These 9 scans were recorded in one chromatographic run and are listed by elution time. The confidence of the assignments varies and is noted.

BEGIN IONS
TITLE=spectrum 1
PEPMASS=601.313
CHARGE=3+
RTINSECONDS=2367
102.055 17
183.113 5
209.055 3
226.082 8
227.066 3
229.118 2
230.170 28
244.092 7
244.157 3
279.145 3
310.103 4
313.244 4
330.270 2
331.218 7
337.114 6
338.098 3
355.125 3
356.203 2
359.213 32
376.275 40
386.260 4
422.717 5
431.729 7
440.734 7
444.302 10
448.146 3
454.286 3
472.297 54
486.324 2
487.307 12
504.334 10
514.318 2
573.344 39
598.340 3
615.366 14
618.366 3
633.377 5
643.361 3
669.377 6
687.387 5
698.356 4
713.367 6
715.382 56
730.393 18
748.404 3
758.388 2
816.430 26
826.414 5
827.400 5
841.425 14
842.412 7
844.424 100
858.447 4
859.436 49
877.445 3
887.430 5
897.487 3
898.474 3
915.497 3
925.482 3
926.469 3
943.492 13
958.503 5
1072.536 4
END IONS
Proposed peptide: [+229.1629]-ELENEVEN[-17.0265]EQK[+229.1629]
Estimated probability: 0.75
Annotated peaks: 844.424: b(5) | 715.382: b(4) | 472.297: b(2) | 859.436: y(5) | 376.275: y(1) | 573.344: a(3) | 359.213: b(1) | 230.170: tag ion | 816.430: a(5) | 730.393: y(4) | 102.055: Imm-E | 615.366: y(3)-H2O | 841.425: y(5)-H2O | 943.492: b(6) | 487.307: y(2)-NH3 | 444.302: a(2) | 504.334: y(2) | 226.082: internal EN-H2O | 244.092: internal EN | 842.412: y(5)-NH3 | 331.218: a(1) | 713.367: y(4)-NH3 | 337.114: internal N[-17.0265]EQ-H2O | 687.387: a(4) | 958.503: y(6) | 827.400: b(5)-NH3 | 826.414: b(5)-H2O | 633.377: y(3) | 1072.536: b(7) | 698.356: b(4)-NH3 | 244.157: y(2)-NH3^2 | 227.066: internal EN[-17.0265] | 915.497: a(6) | 925.482: b(6)-H2O | 454.286: b(2)-H2O | 209.055: internal EN[-17.0265]-H2O | 926.469: b(6)-NH3 | 355.125: internal N[-17.0265]EQ | 486.324: y(2)-H2O | 229.118: internal EV

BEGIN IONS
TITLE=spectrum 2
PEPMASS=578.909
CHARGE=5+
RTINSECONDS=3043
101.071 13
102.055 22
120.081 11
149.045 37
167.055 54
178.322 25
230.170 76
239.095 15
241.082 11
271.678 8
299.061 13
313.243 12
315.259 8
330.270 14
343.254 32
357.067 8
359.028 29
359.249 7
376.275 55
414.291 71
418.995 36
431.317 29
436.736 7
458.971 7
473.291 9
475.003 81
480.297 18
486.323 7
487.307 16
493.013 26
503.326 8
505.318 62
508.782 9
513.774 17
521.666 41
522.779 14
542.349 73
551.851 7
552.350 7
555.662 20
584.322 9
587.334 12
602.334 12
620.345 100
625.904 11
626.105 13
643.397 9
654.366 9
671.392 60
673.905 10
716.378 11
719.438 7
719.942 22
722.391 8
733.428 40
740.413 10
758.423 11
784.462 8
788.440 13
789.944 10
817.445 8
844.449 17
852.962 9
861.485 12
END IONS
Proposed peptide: [+229.1629]-LAQEST[-18.0106]MDVENDK[+229.1629]QQLDEK[+229.1629]
Estimated probability: 0.35
Close rivals: [+229.1629]-LAQESTMD[-18.0106]VENDK[+229.1629]QQLDEK[+229.1629], 0.25; [+229.1629]-LAQES[-18.0106]TMDVENDK[+229.1629]QQLDEK[+229.1629], 0.20
The doubt is over which residue is modified.
Annotated peaks under the best match: 620.345: y(3) | 230.170: tag ion | 542.349: b(3) | 414.291: b(2) | 505.318: y(2) | 671.392: b(4) | 376.275: y(1) | 733.428: y(4) | 343.254: b(1) | 102.055: Imm-E | 487.307: y(2)-H2O | 788.440: y(9)^2 | 101.071: Imm-Q | 587.334: internal NDK[+229.1629] | 602.334: y(3)-H2O | 861.485: y(5) | 758.423: b(5) | 716.378: internal ENDK[+229.1629] | 740.413: b(5)-H2O | 673.905: y(7)^2 | 654.366: b(4)-NH3 | 643.397: a(4) | 473.291: internal DK[+229.1629] | 852.962: y(10)^2 | 315.259: a(1) | 486.323: internal K[+229.1629]Q | 359.249: y(1)-NH3

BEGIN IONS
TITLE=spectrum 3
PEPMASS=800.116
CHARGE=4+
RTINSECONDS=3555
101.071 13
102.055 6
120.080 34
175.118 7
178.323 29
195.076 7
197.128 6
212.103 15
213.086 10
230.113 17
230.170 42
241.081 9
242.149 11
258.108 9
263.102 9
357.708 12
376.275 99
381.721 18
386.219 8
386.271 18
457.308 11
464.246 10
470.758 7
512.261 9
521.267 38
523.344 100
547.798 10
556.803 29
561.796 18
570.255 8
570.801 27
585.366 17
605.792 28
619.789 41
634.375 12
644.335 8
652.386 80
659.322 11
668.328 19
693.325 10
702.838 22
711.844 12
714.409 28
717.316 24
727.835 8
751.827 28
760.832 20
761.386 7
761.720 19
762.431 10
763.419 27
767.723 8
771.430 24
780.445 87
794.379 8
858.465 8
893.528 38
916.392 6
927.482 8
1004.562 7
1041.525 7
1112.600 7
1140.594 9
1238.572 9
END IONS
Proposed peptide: [+229.1629]-RAGAEGSS[+79.9663]NVFS[+79.9663]MFDQTQIQEFK[+229.1629] as its M+2 isotope
Estimated probability: 0.50
Close rivals: [+229.1629]-RAGAEGSS[+79.9663]NVFS[+79.9663]MFDQ[+0.9840]TQIQEFK[+229.1629] as its M+1 isotope, 0.25; [+229.1629]-RAGAEGSS[+79.9663]NVFS[+79.9663]MFDQTQ[+0.9840]IQEFK[+229.1629] as its M+1 isotope, 0.15
A deamidated peptide is hard to tell from a heavier isotope of the unmodified one.
Organism: Mus musculus
Annotated peaks under the best match: 523.344: y(2) | 376.275: y(1) | 780.445: y(4) | 652.386: y(3) | 230.170: tag ion | 619.789: b(10)^2 | 893.528: y(5) | 521.267: b(9)-H3PO4^2 | 120.080: Imm-F | 714.409: b(5) | 763.419: y(4)-NH3 | 570.801: b(10)-H3PO4^2 | 771.430: b(6) | 386.271: b(1) | 381.721: y(4)-H2O^2 | 230.113: internal QT | 585.366: b(4) | 212.103: internal QT-H2O | 101.071: Imm-Q | 634.375: y(3)-H2O | 357.708: b(5)^2 | 457.308: b(2) | 242.149: internal QI | 464.246: b(8)-H3PO4^2 | 693.325: b(11)^2 | 762.431: y(4)-H2O | 1238.572: b(10) | 258.108: internal QE | 1140.594: b(10)-H3PO4 | 263.102: internal FD | 927.482: b(8)-H3PO4 | 858.465: b(7) | 727.835: b(12)-H3PO4^2 | 570.255: b(9)^2 | 386.219: b(6)^2 | 644.335: b(11)-H3PO4^2 | 1004.562: y(6)-NH3 | 1041.525: b(9)-H3PO4 | 102.055: Imm-E

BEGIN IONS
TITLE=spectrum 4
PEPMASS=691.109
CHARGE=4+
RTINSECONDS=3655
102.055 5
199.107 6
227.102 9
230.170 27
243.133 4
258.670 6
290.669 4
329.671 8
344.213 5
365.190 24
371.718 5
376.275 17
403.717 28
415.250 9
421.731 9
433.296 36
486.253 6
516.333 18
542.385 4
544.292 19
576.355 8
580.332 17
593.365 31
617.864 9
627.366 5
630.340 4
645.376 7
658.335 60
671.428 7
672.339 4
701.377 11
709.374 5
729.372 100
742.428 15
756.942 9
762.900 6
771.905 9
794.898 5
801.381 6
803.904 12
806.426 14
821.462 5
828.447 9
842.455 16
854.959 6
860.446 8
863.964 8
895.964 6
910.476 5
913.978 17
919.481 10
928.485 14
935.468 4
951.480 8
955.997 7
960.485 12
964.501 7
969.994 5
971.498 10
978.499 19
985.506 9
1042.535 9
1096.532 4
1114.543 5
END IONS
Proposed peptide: [+229.1629]-NAENAIEALK[+229.1629]EYEPEM[+15.9949]GK[+229.1629], carrying a sodium ion in place of a proton (+21.982 Da) at an undetermined site
Estimated probability: 0.90
Annotated peaks: 729.372: b(5) | 658.335: b(4) | 433.296: y(2) | 403.717: y(5)^2 | 230.170: tag ion | 978.499: b(13)^2 | 544.292: b(3) | 516.333: y(3)-CH4SO | 580.332: y(3) | 376.275: y(1) | 913.978: b(12)^2 | 842.455: b(6) | 742.428: y(5)-CH4SO | 806.426: y(5) | 960.485: y(12)^2 | 803.904: y(9)^2 | 701.377: a(5) | 971.498: b(7) | 1042.535: b(8) | 415.250: b(2) | 828.447: y(10)-CH4SO^2 | 756.942: b(10)^2 | 227.102: internal EP | 951.480: y(12)-H2O^2 | 860.446: y(10)^2 | 645.376: y(4)-CH4SO | 671.428: internal EALK[+229.1629] | 199.107: internal EP-CO | 895.964: y(11)^2 | 258.670: y(3)-CH4SO^2 | 102.055: Imm-E | 709.374: y(4) | 969.994: b(13)-NH3^2 | 344.213: b(1) | 371.718: y(5)-CH4SO^2 | 794.898: y(9)-H2O^2 | 630.340: a(4) | 542.385: internal ALK[+229.1629] | 243.133: internal IE | 935.468: y(6) | 290.669: y(3)^2

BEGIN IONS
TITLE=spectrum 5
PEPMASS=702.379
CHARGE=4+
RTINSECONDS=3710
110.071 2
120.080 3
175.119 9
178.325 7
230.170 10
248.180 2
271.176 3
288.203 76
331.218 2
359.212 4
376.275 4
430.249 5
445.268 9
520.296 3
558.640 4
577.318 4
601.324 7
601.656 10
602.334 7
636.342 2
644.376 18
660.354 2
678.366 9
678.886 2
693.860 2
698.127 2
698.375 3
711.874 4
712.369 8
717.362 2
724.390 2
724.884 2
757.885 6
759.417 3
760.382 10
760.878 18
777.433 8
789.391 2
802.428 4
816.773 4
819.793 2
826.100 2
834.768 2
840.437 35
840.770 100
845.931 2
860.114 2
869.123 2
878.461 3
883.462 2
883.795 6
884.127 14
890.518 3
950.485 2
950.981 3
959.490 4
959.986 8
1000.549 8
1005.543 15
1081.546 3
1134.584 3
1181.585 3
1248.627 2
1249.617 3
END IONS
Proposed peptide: [+229.1629]-EAFTVIDQ[+0.9840]NRDGIIDK[+229.1629]EDLR
Estimated probability: 0.75
Close rivals: [+229.1629]-EAFTVIDQN[+0.9840]RDGIIDK[+229.1629]EDLR, 0.20
The doubt is over which residue is modified.
Annotated peaks under the best match: 840.770: b(18)^3 iso1 | 288.203: y(2) | 840.437: b(18)^3 | 644.376: y(9)^2 | 760.878: b(11)^2 iso1 | 1005.543: b(7) | 760.382: b(11)^2 | 601.656: y(13)^3 iso1 | 230.170: tag ion | 175.119: y(1) | 445.268: y(5)^2 | 678.366: b(4) | 777.433: b(5) | 959.986: b(15)^2 iso1 | 602.334: internal DK[+229.1629]E | 601.324: y(13)^3 | 430.249: b(2) | 359.212: b(1) | 959.490: b(15)^2 | 577.318: b(3) | 816.773: y(19)^3 | 120.080: Imm-F | 271.176: y(2)-NH3 | 759.417: b(5)-H2O | 890.518: b(6) | 698.375: precursor-NH3^4 iso1 | 1134.584: b(8) | 950.981: b(15)-NH3^2 | 520.296: y(11)^3 | 693.860: b(10)-H2O^2 | 698.127: precursor-NH3^4 | 660.354: b(4)-H2O | 1248.627: b(9) | 950.485: b(15)-H2O^2 | 331.218: a(1) | 717.362: internal DK[+229.1629]ED

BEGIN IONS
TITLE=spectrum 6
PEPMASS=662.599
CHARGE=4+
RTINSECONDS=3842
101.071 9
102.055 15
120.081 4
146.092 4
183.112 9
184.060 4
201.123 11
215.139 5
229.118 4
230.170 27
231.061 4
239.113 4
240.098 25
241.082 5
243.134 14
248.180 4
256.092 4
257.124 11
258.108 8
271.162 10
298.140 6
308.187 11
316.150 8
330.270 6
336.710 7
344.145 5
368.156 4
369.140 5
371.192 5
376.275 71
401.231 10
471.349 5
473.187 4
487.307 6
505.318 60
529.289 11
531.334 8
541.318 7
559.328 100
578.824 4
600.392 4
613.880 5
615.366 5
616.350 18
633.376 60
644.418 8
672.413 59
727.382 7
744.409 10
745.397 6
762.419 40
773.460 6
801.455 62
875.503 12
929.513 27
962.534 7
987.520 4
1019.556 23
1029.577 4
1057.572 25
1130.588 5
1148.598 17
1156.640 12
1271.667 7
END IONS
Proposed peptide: [+229.1629]-TK[+100.0160]LEQQVDDLEGSLEQEK[+229.1629]
Estimated probability: 0.90
Chemical formula: C107[13C]8H189N25[15N]2O43; Cleavages seen: 15 of 17; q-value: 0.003; Residues whose order the peaks leave open: T1-K2, D9-L10
Annotated peaks: 559.328: b(2) | 376.275: y(1) | 801.455: b(4) | 633.376: y(3) | 505.318: y(2) | 672.413: b(3) | 762.419: y(4) | 929.513: b(5) | 230.170: tag ion | 1057.572: b(6) | 240.098: internal EQ-H2O | 1019.556: y(7) | 616.350: y(3)-NH3 | 1148.598: y(8) | 102.055: Imm-E | 243.134: internal LE | 875.503: y(5) | 1156.640: b(7) | 257.124: internal QQ | 201.123: internal SL | 529.289: b(6)^2 | 308.187: y(3)-H2O^2 | 401.231: b(4)^2 | 744.409: y(4)-H2O | 271.162: b(2)-H2O^2 | 183.112: internal SL-H2O | 101.071: Imm-Q | 531.334: a(2) | 644.418: a(3) | 258.108: internal EQ | 541.318: b(2)-H2O | 336.710: b(3)^2 | 1271.667: b(8) | 962.534: y(6) | 773.460: a(4) | 487.307: y(2)-H2O | 745.397: y(4)-NH3 | 344.145: internal DDL | 371.192: internal LEQ | 1130.588: y(8)-H2O | 215.139: internal LE-CO | 615.366: y(3)-H2O | 578.824: b(7)^2 | 229.118: internal DL | 231.061: internal DD | 1029.577: a(6) | 473.187: internal DDLE

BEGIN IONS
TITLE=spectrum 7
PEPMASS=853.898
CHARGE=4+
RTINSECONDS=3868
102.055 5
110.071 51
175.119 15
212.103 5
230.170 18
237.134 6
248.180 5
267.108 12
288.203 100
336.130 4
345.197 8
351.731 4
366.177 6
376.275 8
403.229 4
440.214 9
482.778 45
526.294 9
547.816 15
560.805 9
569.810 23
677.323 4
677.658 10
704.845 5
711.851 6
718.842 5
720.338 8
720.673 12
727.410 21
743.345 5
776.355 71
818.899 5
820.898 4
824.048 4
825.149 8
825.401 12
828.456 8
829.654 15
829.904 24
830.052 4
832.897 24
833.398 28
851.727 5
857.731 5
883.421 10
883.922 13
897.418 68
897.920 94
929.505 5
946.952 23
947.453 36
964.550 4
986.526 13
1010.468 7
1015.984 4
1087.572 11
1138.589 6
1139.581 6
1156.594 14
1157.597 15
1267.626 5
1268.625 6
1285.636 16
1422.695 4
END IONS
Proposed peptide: [+229.1629]-DK[+229.1629]FDSC[+45.9877]SFDLEVHES[+79.9663]TGTTPNIDIR as its M+2 isotope
Estimated probability: 0.95
Chemical formula: C137[13C]8H227N34[15N]2O52PS2; Cleavages seen: 12 of 24; Organism: Mus musculus; Residues whose order the peaks leave open: F3-D4, C6-S15, P20-I22
Annotated peaks: 288.203: y(2) | 110.071: Imm-H | 482.778: b(4)^2 | 727.410: y(6) | 230.170: tag ion | 1285.636: y(12)-H3PO4 | 175.119: y(1) | 1157.597: y(11)-H3PO4 iso1 | 1156.594: y(11)-H3PO4 | 986.526: y(9) | 1087.572: y(10) | 440.214: internal PNID | 526.294: b(5)^2 | 345.197: b(1) | 828.456: y(7) | 711.851: y(13)-H3PO4^2 | 366.177: internal EVH | 929.505: y(8) | 102.055: Imm-E | 1422.695: y(13)-H3PO4 | 403.229: y(3) | 964.550: b(4) | 351.731: b(2)^2

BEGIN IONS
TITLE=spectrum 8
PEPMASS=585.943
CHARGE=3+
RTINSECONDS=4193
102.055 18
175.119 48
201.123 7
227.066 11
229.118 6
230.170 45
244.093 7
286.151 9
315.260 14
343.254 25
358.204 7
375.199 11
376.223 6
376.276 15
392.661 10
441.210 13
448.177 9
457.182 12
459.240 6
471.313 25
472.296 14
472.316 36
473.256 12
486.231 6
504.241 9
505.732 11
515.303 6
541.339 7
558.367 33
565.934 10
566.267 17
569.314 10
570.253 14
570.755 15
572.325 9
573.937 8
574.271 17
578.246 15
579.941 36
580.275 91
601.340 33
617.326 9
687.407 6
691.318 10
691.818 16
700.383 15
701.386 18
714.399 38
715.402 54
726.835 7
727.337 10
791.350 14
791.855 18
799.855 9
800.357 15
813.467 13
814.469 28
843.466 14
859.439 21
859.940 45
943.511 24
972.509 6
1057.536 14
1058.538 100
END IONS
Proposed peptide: [+229.1629]-IEELEEEIEAER, carrying a calcium ion in place of two protons (+37.947 Da) at an undetermined site
Estimated probability: 0.45
Close rivals: [+229.1629]-IEELEEELEAER, carrying a calcium ion in place of two protons (+37.947 Da) at an undetermined site, 0.45
The sequence fits with Ile and with Leu.
Annotated peaks under the best match: 175.119: y(1) | 230.170: tag ion | 579.941: precursor-H2O^3 | 601.340: b(3) | 343.254: b(1) | 102.055: Imm-E | 578.246: y(9)^2 | 843.466: b(5) | 315.260: a(1) | 472.296: b(2) | 457.182: y(7)^2 | 375.199: y(3) | 392.661: y(6)^2 | 617.326: y(5) | 448.177: y(7)-H2O^2 | 504.241: y(4) | 286.151: y(2)-H2O | 972.509: b(6) | 486.231: y(4)-H2O

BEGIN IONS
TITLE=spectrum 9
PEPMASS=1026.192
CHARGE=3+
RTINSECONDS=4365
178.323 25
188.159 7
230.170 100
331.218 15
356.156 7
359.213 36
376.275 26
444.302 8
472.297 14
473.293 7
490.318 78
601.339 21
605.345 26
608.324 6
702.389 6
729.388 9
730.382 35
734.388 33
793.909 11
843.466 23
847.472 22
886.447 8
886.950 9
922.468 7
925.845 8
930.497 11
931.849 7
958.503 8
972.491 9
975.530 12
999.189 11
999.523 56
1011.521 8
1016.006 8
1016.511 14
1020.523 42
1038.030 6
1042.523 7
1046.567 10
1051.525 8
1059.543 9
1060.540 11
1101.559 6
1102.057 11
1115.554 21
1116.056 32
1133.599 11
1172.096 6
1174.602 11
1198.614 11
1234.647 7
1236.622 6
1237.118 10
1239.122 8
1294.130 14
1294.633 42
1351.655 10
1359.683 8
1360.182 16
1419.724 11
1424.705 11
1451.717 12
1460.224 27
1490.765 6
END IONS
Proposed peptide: [+229.1629]-ELEEISERLEEAGGATSAQVE[-18.0106]M[+15.9949]NK[+229.1629]
Estimated probability: 0.85
Chemical formula: C123[13C]8H216N32[15N]2O48S; Cleavages seen: 17 of 23; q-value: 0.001; Organism: Mus musculus; Residues whose order the peaks leave open: L9-E10, A12-G14, A15-T16, V20-M22
Annotated peaks: 230.170: tag ion | 490.318: y(2) | 359.213: b(1) | 730.382: b(4) | 1116.056: b(19)^2 iso1 | 376.275: y(1) | 843.466: b(5) | 1115.554: b(19)^2 | 601.339: b(3) | 1360.182: y(23)^2 iso1 | 331.218: a(1) | 1016.511: b(17)^2 iso1 | 1294.130: b(22)^2 | 472.297: b(2) | 793.909: b(11)^2 | 930.497: b(6) | 1198.614: b(8)-NH3 | 1060.540: b(7) iso1 | 1059.543: b(7) | 886.950: b(14)^2 iso1 | 729.388: b(10)^2 | 972.491: b(16)^2 | 1016.006: b(17)^2 | 1051.525: b(18)^2 | 444.302: a(2) | 1359.683: y(23)^2 | 886.447: b(14)^2 | 473.293: y(2)-NH3 | 1042.523: b(18)-H2O^2 | 702.389: a(4) | 608.324: b(8)^2

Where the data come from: The sample material stems from Mus musculus. Conditions of this sample: strain: C57BL/6J; material: quadriceps muscle; extract: TiO2 phosphopeptide enrichment (acetyl-lysine flow-through); sex: female; mixed groups: young, aged, aged + Corylin, pooled reference. Cleavage enzyme: trypsin. Data were collected on Orbitrap Fusion Lumos.